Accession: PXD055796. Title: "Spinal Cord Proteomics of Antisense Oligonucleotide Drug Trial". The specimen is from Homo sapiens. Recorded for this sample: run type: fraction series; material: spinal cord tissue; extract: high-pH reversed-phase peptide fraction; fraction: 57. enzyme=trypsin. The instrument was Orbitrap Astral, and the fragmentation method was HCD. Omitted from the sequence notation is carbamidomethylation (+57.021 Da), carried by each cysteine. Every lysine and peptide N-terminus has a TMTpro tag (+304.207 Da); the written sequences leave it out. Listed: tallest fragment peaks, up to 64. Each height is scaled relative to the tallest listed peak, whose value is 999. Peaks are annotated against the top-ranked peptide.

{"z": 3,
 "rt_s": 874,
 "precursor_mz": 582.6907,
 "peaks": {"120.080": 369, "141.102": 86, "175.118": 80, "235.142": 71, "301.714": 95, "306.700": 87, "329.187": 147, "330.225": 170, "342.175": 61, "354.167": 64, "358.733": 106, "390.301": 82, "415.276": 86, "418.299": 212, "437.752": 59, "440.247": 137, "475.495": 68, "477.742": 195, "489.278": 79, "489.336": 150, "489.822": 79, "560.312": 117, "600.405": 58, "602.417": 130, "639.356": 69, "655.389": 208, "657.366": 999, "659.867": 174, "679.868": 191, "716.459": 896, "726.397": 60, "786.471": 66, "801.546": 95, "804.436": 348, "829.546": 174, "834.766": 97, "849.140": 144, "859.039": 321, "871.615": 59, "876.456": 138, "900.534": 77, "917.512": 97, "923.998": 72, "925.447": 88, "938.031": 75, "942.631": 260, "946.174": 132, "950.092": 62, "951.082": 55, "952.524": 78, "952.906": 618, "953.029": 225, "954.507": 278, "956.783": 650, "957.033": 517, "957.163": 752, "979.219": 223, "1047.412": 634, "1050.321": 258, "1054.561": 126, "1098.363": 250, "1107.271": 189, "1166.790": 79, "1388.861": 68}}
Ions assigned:
120.080,immonium F
175.118,y1
329.187,y6++
390.301,a1
418.299,b1
489.278,y4
489.336,b2
560.312,y5
602.417,b3
639.356,y6-H2O
657.366,y6
716.459,b5
801.546,a6
804.436,y7
829.546,b6
917.512,y8
942.631,b7
Candidates:
1. IALGGLLFPASNLR	very high
Theoretical neutral mass: 1745.0524 Da
Cleavages seen: 10 of 13
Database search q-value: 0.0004
Neutral mass: 1745.050 Da
Stretches of unproven order: S11-L13